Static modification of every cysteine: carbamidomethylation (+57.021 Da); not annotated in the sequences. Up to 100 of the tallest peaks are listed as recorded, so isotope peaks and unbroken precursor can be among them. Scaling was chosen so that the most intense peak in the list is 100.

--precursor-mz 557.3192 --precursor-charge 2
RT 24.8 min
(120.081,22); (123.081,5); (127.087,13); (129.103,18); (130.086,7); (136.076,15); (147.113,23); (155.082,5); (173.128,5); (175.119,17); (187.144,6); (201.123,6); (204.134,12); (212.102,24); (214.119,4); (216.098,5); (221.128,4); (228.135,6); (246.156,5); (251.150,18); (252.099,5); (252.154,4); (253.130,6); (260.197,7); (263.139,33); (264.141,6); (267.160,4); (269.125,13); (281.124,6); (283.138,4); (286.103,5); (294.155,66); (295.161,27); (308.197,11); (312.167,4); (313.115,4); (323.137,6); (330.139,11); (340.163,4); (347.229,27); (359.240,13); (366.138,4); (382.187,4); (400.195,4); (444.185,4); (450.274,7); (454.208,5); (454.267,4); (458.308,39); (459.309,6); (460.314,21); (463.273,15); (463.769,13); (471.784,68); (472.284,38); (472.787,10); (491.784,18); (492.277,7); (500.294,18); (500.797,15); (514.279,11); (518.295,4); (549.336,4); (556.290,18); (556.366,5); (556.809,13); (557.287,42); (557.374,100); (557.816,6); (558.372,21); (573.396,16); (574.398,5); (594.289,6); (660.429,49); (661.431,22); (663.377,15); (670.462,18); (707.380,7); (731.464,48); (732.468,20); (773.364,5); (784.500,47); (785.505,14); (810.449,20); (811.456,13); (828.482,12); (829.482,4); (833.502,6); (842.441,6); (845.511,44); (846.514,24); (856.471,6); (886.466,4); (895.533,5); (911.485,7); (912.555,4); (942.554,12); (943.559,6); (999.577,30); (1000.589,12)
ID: [Carbamyl]-AGPNASIISLK [almost certain]
Error: +4.4 ppm | Backbone bonds with an ion: 10 of 10 | Source protein: RNA cytidine acetyltransferase (NAT10, Q9H0A0) | Measured neutral mass: 1112.624 Da | Residues whose order the peaks leave open: none
Matched peaks: {"129.103": "y1-H2O", "130.086": "y1-NH3", "147.113": "y1", "260.197": "y2", "269.125": "b3", "283.138": "internal PNA", "340.163": "internal GPNA", "347.229": "y3", "366.138": "b4-NH3", "454.208": "b5", "460.314": "y4", "463.273": "y9-NH3²⁺", "471.784": "y9²⁺", "472.284": "y9²⁺+i", "472.787": "y9²⁺+2i", "491.784": "y10-NH3²⁺", "500.294": "y10²⁺", "500.797": "y10²⁺+i", "573.396": "y5", "574.398": "y5+i", "660.429": "y6", "661.431": "y6+i", "731.464": "y7", "732.468": "y7+i", "828.482": "y8-NH3", "829.482": "y8-NH3+i", "845.511": "y8", "846.514": "y8+i", "942.554": "y9", "943.559": "y9+i", "999.577": "y10", "1000.589": "y10+i"}

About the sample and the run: Species of origin: Homo sapiens. Method-development study that tests isoelectric focusing of peptides on immobilized pH gradient (IPG) strips as a first fractionation dimension for deep shotgun proteomics of HEK293 cells. Different strip types, strip cutting schemes (e.g. 6 versus 24 pieces), peptide loads (25 µg, 250 µg, 1 mg) and elution steps were compared, with unfractionated digests as reference. The digesting enzyme was trypsin. Tandem mass spectra were obtained by HCD.